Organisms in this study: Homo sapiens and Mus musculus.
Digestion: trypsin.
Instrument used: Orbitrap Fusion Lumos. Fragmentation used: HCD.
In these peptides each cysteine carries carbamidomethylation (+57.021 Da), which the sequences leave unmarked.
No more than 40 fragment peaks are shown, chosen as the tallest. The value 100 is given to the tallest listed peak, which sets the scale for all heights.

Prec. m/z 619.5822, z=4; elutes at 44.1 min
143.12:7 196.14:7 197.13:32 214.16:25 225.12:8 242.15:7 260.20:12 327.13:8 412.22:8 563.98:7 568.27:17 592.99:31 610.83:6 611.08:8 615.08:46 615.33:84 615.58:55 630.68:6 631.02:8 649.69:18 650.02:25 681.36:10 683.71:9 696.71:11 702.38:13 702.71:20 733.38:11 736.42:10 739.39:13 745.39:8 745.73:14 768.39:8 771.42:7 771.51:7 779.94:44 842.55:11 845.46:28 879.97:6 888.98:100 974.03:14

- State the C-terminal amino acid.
  Residue: lysine (K).

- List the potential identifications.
  QIEGTGISMSACREIALLRELK
Probability: 99%
Competing matches: n/a

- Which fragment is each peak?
  a2 = 214.16 | b2-NH3 = 225.12 | b2 = 242.15 | y2 = 260.20 | y14 3+ = 563.98 | b6-H2O = 568.27 | y15 3+ = 592.99 | p-H2O 4+ = 615.08 | p-NH3 4+ = 615.33 | p-NH3 4+ 13C = 615.58 | y16 3+ = 630.68 | y16 3+ 13C = 631.02 | y17 3+ = 649.69 | y17 3+ 13C = 650.02 | b7-H2O = 681.36 | y19 3+ = 702.38 | y19 3+ 13C = 702.71 | y12 2+ = 736.42 | y20 3+ = 745.39 | y20 3+ 13C = 745.73 | b8-H2O = 768.39 | y6 = 771.51 | y13 2+ = 779.94 | y7 = 842.55 | y14 2+ = 845.46 | y15-H2O 2+ = 879.97 | y15 2+ = 888.98 | y17 2+ = 974.03

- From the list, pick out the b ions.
  b2.

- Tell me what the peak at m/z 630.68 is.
  The peak at m/z 630.68 belongs to y16 3+, i.e. the last 16 residues (ISMSACREIALLRELK), charge 3+.

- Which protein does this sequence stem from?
  Cyclin-dependent kinase 8 (CDK8, P49336, Homo sapiens), residues 53 to 74 (not unique: other genes encoding it, 3).